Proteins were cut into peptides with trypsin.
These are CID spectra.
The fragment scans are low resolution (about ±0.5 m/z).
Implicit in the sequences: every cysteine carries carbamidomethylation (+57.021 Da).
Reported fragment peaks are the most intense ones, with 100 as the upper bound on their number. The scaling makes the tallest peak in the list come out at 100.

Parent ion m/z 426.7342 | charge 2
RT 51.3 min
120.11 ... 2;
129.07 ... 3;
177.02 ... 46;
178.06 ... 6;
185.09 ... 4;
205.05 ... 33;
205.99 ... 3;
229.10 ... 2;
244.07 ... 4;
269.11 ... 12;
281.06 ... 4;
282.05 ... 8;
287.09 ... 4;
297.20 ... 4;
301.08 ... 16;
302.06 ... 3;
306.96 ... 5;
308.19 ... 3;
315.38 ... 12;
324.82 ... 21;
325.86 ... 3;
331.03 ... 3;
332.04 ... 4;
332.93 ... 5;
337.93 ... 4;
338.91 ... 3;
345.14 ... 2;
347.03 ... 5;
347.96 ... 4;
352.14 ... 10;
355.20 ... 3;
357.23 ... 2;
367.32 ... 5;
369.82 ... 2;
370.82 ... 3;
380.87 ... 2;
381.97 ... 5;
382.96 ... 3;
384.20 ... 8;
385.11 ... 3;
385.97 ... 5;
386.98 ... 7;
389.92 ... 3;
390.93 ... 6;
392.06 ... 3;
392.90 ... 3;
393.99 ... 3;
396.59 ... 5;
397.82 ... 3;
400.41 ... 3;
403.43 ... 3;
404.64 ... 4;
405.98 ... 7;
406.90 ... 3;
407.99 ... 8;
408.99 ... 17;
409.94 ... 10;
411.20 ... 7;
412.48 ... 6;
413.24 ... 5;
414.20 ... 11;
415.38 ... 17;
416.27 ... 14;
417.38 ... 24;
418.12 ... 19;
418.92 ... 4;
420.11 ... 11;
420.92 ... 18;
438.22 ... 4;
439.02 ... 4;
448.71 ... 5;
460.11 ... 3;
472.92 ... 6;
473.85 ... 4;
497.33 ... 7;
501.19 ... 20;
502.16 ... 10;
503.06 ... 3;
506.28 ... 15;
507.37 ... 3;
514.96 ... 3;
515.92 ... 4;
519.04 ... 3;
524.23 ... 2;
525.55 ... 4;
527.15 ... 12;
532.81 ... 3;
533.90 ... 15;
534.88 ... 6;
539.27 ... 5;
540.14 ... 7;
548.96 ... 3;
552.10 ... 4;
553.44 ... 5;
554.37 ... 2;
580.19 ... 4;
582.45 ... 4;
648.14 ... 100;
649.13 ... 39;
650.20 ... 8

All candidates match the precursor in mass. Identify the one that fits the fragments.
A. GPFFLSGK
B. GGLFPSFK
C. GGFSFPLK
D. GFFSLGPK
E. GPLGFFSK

D (GFFSLGPK). Ion types: b and y; matched: 4 for A, 3 for B, 3 for C, 11 for D and 3 for E.

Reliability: firm
Ions assigned:
y6 648.14
a2 177.02
y6 13C 649.13
b2 205.05
y6++ 324.82
y5 501.19
y3 301.08
y4 414.20
b3 352.14
y2 244.07
y1-H2O 129.07